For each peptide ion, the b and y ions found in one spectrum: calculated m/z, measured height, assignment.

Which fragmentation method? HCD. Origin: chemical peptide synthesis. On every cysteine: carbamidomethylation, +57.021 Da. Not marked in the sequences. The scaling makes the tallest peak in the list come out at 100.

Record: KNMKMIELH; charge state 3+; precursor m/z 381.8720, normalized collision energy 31
156.077 = 100 <y1>
269.161 = 38 <y2>
511.287 = 29 <y4>
398.203 = 24 <y3>
374.186 = 20 <b3>
642.328 = 18 <y5>
502.281 = 10 <b4>
508.257 = 10 <y8(2+)>
770.423 = 9 <y6>
385.715 = 6 <y6(2+)>
451.235 = 4 <y7(2+)>
256.147 = 2 <y4(2+)>
321.668 = 2 <y5(2+)>
633.321 = 2 <b5>

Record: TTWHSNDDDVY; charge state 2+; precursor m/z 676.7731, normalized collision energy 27
1072.397 = 100 <b9>
182.081 = 42 <y1>
1171.465 = 27 <b10>
536.702 = 25 <b9(2+)>
526.241 = 9 <b4>
203.103 = 7 <b2>
281.150 = 7 <y2>
957.370 = 7 <b8>
479.188 = 4 <b8(2+)>
613.273 = 4 <b5>
842.343 = 4 <b7>
727.316 = 3 <b6>
421.675 = 1 <b7(2+)>
1150.444 = 1 <y9>

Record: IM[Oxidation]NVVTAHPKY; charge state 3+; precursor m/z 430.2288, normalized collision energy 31
182.081 = 100 <y1>
407.229 = 97 <y3>
815.441 = 73 <y7>
716.373 = 66 <y6>
474.238 = 31 <b4>
261.127 = 28 <b2>
408.224 = 28 <y7(2+)>
375.170 = 27 <b3>
544.288 = 17 <y4>
615.325 = 16 <y5>
272.648 = 10 <y4(2+)>
310.176 = 10 <y2>
358.690 = 10 <y6(2+)>
914.509 = 10 <y8>
588.298 = 7 <y10(2+)>
674.354 = 6 <b6>
514.780 = 5 <y9(2+)>
1028.552 = 4 <y9>
457.758 = 3 <y8(2+)>
573.307 = 3 <b5>
308.166 = 2 <y5(2+)>
441.729 = 2 <b8(2+)>
490.255 = 2 <b9(2+)>

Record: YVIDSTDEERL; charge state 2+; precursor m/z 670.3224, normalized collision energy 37
964.422 = 100 <y8>
1077.506 = 94 <y9>
849.395 = 75 <y7>
263.139 = 45 <b2>
546.288 = 31 <y4>
417.246 = 18 <y3>
762.363 = 14 <y6>
661.315 = 12 <y5>
288.203 = 11 <y2>
1176.574 = 9 <y10>
132.102 = 2 <y1>
491.250 = 2 <b4>

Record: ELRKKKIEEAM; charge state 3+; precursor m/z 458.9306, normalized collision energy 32
613.367 = 100 <b10(2+)>
150.058 = 81 <y1>
577.848 = 35 <b9(2+)>
513.327 = 14 <b8(2+)>
221.095 = 11 <y2>
448.806 = 6 <b7(2+)>
655.425 = 6 <b5>
243.134 = 4 <b2>
527.330 = 4 <b4>
392.264 = 3 <b6(2+)>
399.235 = 3 <b3>
783.520 = 3 <b6>
623.371 = 2 <y10(2+)>
896.604 = 2 <b7>
1025.647 = 1 <b8>

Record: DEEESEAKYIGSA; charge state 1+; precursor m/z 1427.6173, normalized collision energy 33
1081.432 = 100 <b9>
503.162 = 57 <b4>
790.274 = 52 <b7>
374.119 = 46 <b3>
638.351 = 45 <y6>
719.237 = 37 <b6>
245.077 = 35 <b2>
1194.516 = 35 <b10>
590.194 = 26 <b5>
709.388 = 24 <y7>
918.369 = 12 <b8>
510.256 = 6 <y5>
347.193 = 5 <y4>
925.463 = 5 <y9>
838.430 = 4 <y8>
234.108 = 3 <y3>
1251.538 = 3 <b11>
177.087 = 2 <y2>
1054.505 = 2 <y10>
1338.570 = 2 <b12>
1183.548 = 1 <y11>
1312.590 = 1 <y12>

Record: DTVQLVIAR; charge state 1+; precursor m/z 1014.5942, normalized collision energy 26
899.567 = 100 <y8>
656.361 = 34 <b6>
557.293 = 29 <b5>
175.119 = 22 <y1>
769.445 = 13 <b7>
444.209 = 7 <b4>
840.483 = 7 <b8>
359.240 = 4 <y3>
246.156 = 3 <y2>
798.520 = 3 <y7>

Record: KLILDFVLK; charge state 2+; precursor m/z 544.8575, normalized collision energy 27
847.529 = 100 <y7>
960.613 = 69 <y8>
734.445 = 44 <y6>
829.518 = 38 <b7>
147.113 = 35 <y1>
260.197 = 33 <y2>
942.602 = 28 <b8>
242.186 = 26 <b2>
506.334 = 22 <y4>
621.361 = 20 <y5>
355.270 = 18 <b3>
583.381 = 14 <b5>
730.450 = 11 <b6>
468.354 = 7 <b4>
359.265 = 5 <y3>
415.263 = 1 <b7(2+)>

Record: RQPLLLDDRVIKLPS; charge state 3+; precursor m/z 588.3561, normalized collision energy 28
203.103 = 100 <y2>
780.983 = 88 <b13(2+)>
724.441 = 44 <b12(2+)>
464.285 = 37 <y8(2+)>
836.499 = 22 <b7>
316.187 = 9 <y3>
660.393 = 8 <b11(2+)>
406.771 = 5 <y7(2+)>
608.388 = 3 <b5>
951.526 = 3 <b8>
495.304 = 2 <b4>
554.317 = 2 <b9(2+)>
603.851 = 2 <b10(2+)>
444.282 = 1 <y4>

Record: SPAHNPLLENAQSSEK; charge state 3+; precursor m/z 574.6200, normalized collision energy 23
892.401 = 100 <y8>
763.358 = 92 <y7>
1005.485 = 81 <y9>
359.188 = 74 <b7(2+)>
415.730 = 71 <b8(2+)>
717.368 = 66 <b7>
480.251 = 47 <b9(2+)>
649.315 = 45 <y6>
578.278 = 44 <y5>
572.791 = 37 <b11(2+)>
830.452 = 36 <b8>
537.272 = 31 <b10(2+)>
450.219 = 29 <y4>
302.646 = 25 <b6(2+)>
503.246 = 25 <y9(2+)>
507.231 = 19 <b5>
446.704 = 18 <y8(2+)>
382.183 = 16 <y7(2+)>
959.495 = 15 <b9>
604.284 = 12 <b6>
363.187 = 9 <y3>
636.820 = 8 <b12(2+)>
147.113 = 7 <y1>
608.314 = 6 <y11(2+)>
769.384 = 5 <y14(2+)>
276.155 = 4 <y2>
325.161 = 4 <y6(2+)>
254.119 = 3 <b5(2+)>
680.336 = 3 <b13(2+)>
788.374 = 3 <b15(2+)>
185.092 = 2 <b2>
289.643 = 2 <y5(2+)>
733.865 = 2 <y13(2+)>
1073.537 = 2 <b10>
723.852 = 1 <b14(2+)>

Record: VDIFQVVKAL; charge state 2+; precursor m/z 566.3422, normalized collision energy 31
804.498 = 100 <y7>
331.234 = 93 <y3>
328.187 = 67 <b3>
215.103 = 58 <b2>
657.429 = 49 <y6>
430.302 = 48 <y4>
529.371 = 47 <y5>
203.139 = 40 <y2>
603.314 = 36 <b5>
702.382 = 29 <b6>
917.582 = 26 <y8>
1032.609 = 24 <y9>
132.102 = 21 <y1>
475.255 = 18 <b4>
1000.583 = 15 <b9>